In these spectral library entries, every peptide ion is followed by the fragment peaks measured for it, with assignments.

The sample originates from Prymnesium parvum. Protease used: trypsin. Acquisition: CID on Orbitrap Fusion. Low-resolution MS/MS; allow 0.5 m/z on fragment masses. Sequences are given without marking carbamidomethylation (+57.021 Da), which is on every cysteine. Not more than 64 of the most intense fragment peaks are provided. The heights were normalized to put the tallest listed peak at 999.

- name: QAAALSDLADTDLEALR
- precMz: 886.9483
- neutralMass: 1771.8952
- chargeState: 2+
# m/e | RA | annotation
325.20 | 143 | b4-17
342.16 | 85 | b4
359.27 | 113 | y3
410.24 | 78 | 
427.16 | 79 | a5
438.21 | 183 | b5-17
455.33 | 147 | b5
488.40 | 145 | y4
525.27 | 68 | b6-17
596.32 | 78 | 
601.35 | 105 | y5
639.39 | 117 | b7-18
640.38 | 106 | 
657.27 | 150 | b7
676.26 | 89 | 
700.46 | 81 | 
716.45 | 271 | y6
742.37 | 75 | a8
752.30 | 86 | b8-18 or y14(2+)
753.30 | 172 | b8-17
760.04 | 81 | 
760.52 | 72 | 
770.40 | 267 | b8
778.67 | 70 | 
780.33 | 69 | 
787.45 | 75 | y15(2+)
808.27 | 68 | 
814.56 | 77 | 
817.40 | 225 | y7
818.39 | 68 | y7+i
824.40 | 78 | b9-17
839.48 | 170 | 
841.44 | 226 | b9
864.49 | 86 | 
868.36 | 187 | 
868.93 | 246 | 
869.41 | 238 | 
876.99 | 97 | 
877.37 | 140 | 
877.91 | 999 | parent-18(2+)
878.39 | 160 | 
907.50 | 103 | 
932.48 | 769 | y8
944.35 | 68 | 
1003.55 | 759 | y9
1004.74 | 77 | y9+i
1040.44 | 80 | b11-17
1057.72 | 87 | 
1116.56 | 377 | y10
1184.67 | 77 | 
1192.48 | 76 | 
1193.61 | 73 | 
1231.66 | 539 | y11
1247.55 | 72 | 
1285.59 | 95 | b13
1287.47 | 84 | 
1300.74 | 81 | 
1318.71 | 909 | y12
1396.68 | 68 | b14-18
1397.60 | 75 | b14-17
1414.59 | 142 | b14
1431.82 | 222 | y13
1502.76 | 182 | y14
1598.78 | 140 | b16
Confidence: confident, 99%

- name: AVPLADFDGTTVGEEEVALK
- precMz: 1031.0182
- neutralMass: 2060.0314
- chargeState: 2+
# m/e | RA | annotation
331.18 | 34 | y3
397.14 | 40 | 
452.24 | 35 | b5
602.33 | 26 | 
602.96 | 66 | 
659.27 | 62 | 
660.29 | 50 | 
714.45 | 38 | b7
715.28 | 25 | 
817.45 | 34 | y7
818.55 | 43 | 
829.33 | 26 | b8
830.43 | 32 | 
874.49 | 294 | y8
875.50 | 233 | 
876.55 | 45 | 
881.93 | 28 | 
882.45 | 69 | 
937.42 | 77 | 
937.92 | 37 | 
945.94 | 102 | y18(2+)
946.48 | 999 | 
947.00 | 390 | 
947.47 | 28 | 
973.46 | 55 | y9
974.53 | 56 | 
987.51 | 50 | b10
988.37 | 39 | b10+i
988.72 | 29 | 
1013.56 | 34 | 
1014.07 | 34 | 
1022.49 | 103 | 
1022.97 | 54 | 
1071.48 | 37 | 
1074.60 | 86 | y10
1075.61 | 108 | 
1080.61 | 46 | 
1081.51 | 33 | 
1088.58 | 24 | b11
1089.53 | 37 | 
1169.57 | 68 | b12-18
1170.56 | 77 | 
1175.61 | 35 | y11
1176.67 | 42 | 
1187.64 | 100 | b12
1188.63 | 136 | 
1189.66 | 42 | 
1232.53 | 38 | y12
1232.88 | 45 | 
1233.59 | 138 | 
1234.62 | 31 | 
1347.83 | 38 | y13
1348.50 | 30 | 
1348.85 | 72 | 
1349.77 | 26 | 
1495.71 | 73 | 
1609.83 | 38 | y15
1610.56 | 54 | 
1611.02 | 26 | 
1611.85 | 31 | 
1681.86 | 43 | 
1731.90 | 51 | 
1732.78 | 25 | 
1915.86 | 30 | 
Confidence: confident, 99%

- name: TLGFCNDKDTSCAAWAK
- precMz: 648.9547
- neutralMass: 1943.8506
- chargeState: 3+
# m/e | RA | annotation
187.13 | 63 | a2
215.18 | 54 | b2
272.16 | 26 | b3
391.18 | 11 | 
404.23 | 12 | 
412.21 | 12 | 
419.28 | 10 | b4
475.28 | 18 | y4
546.31 | 21 | y5
547.31 | 13 | 
577.90 | 20 | 
615.61 | 17 | 
631.60 | 10 | 
637.17 | 10 | 
640.42 | 51 | 
706.28 | 14 | 
763.81 | 30 | y13(2+)
764.37 | 62 | 
764.92 | 14 | 
793.49 | 26 | y7
794.44 | 17 | y7+i
837.31 | 11 | 
837.86 | 23 | 
857.33 | 51 | 
857.93 | 12 | 
866.39 | 999 | 
867.12 | 30 | 
1026.39 | 12 | 
Confidence: confident, 99%

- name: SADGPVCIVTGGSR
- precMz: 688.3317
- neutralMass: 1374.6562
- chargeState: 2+
# m/e | RA | annotation
256.21 | 56 | b3-18
274.11 | 80 | b3
283.16 | 80 | 
284.18 | 137 | 
311.12 | 107 | 
319.14 | 105 | y3
328.22 | 160 | 
341.23 | 59 | 
376.21 | 479 | y4
382.21 | 190 | 
383.26 | 246 | 
401.28 | 893 | 
438.27 | 86 | 
446.20 | 48 | 
452.21 | 51 | 
453.26 | 101 | 
456.30 | 114 | 
470.27 | 280 | 
477.26 | 999 | y5
481.21 | 106 | 
488.34 | 435 | 
491.22 | 48 | 
502.21 | 49 | 
503.13 | 48 | 
509.29 | 123 | b6-18
521.21 | 339 | 
523.27 | 273 | y10(2+)
527.28 | 265 | b6
529.22 | 60 | 
539.26 | 492 | 
551.84 | 340 | y11(2+)
557.27 | 435 | 
576.34 | 780 | y6
595.38 | 67 | 
609.34 | 441 | y12(2+)
626.28 | 53 | 
634.34 | 94 | 
640.81 | 64 | 
644.81 | 58 | y13(2+)
652.44 | 400 | 
669.30 | 83 | b7-18
670.36 | 646 | 
671.28 | 105 | 
678.80 | 201 | 
679.34 | 494 | parent-18(2+)
782.28 | 79 | b8-18
800.38 | 186 | b8
837.42 | 97 | 
838.58 | 52 | 
849.50 | 832 | y8
863.49 | 51 | 
881.36 | 162 | b9-18
894.41 | 433 | 
895.42 | 151 | 
899.45 | 296 | b9
982.45 | 117 | b10-18
993.41 | 95 | 
1000.33 | 116 | 
1000.66 | 113 | 
1045.60 | 388 | y10
1057.49 | 69 | b11
1064.56 | 131 | 
1102.54 | 210 | y11
1201.50 | 53 | b13
Confidence: confident, 99%